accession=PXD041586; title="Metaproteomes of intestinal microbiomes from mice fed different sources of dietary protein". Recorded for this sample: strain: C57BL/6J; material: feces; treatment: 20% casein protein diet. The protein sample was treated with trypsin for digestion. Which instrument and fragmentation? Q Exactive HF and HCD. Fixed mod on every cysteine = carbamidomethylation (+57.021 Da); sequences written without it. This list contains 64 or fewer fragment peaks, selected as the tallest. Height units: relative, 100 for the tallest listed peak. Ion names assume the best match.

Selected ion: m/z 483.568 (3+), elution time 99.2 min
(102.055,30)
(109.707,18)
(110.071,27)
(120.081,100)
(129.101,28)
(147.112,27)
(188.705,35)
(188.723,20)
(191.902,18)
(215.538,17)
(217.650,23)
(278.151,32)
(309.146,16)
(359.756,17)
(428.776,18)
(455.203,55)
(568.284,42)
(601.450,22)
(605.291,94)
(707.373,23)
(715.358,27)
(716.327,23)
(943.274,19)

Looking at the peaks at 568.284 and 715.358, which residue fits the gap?
Gap 147.074: phenylalanine (F), residue mass 147.068.

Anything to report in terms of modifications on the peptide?
Yes; oxidation on M3.

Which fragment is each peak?
* 147.11 = y1 +K
* 278.15 = y2 +M
* 605.29 = y5 +PTE
* 455.20 = b4
* 568.28 = b5 +L
* 715.36 = b6 +F
* 129.10 = y1-H2O
* 716.33 = y6-H2O
* 102.06 = E immonium
* 110.07 = H immonium
* 120.08 = F immonium

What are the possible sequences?
HLM[+15.9949]GLFEPTEMK - 0.98

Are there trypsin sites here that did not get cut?
Count: 0.

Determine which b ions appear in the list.
b4, b5 and b6.